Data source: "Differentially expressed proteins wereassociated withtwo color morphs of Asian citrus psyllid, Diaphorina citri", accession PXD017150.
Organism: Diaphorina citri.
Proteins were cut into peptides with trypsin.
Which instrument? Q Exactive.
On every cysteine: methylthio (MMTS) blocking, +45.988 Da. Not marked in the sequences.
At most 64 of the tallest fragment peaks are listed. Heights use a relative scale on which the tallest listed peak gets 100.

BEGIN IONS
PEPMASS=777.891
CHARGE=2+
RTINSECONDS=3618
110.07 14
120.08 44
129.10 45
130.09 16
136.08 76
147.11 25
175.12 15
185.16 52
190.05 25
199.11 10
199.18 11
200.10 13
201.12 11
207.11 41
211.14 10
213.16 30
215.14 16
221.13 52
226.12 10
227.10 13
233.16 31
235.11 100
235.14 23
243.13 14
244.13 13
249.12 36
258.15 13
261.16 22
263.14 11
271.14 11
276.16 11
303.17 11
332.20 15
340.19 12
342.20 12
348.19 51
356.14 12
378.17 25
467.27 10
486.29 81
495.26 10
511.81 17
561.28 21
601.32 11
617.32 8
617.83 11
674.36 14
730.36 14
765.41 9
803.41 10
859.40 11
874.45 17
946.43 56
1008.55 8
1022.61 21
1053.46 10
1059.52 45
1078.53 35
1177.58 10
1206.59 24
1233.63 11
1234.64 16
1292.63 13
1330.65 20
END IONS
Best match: YVDVGFAELPGMTR [strong, 90%]
Explained intensity: 22%
Bonds covered: 8 of 13
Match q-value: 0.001
Order not shown by the fragments: Y1-V2, G5-F6, P10-T13
Peaks accounted for: 120.08 [Imm-F] | 136.08 [Imm-Y] | 175.12 [y1] | 235.14 [a2] | 263.14 [b2] | 340.19 [ELP internal] | 378.17 [b3] | 561.28 [y5] | 674.36 [y6] | 803.41 [y7] | 874.45 [y8] | 1078.53 [y10] | 1292.63 [y12]
Another precursor seems to contribute: YALFLSEEDPLEK/2 at m/z 777.39, with 147.11 [y1] | 235.11 [b2] | 276.16 [y2] | 348.19 [b3] | 486.29 [y4] | 495.26 [b4] | 601.32 [y5] | 730.36 [y6] | 859.40 [y7] | 946.43 [y8] | 1059.52 [y9] | 1206.59 [y10]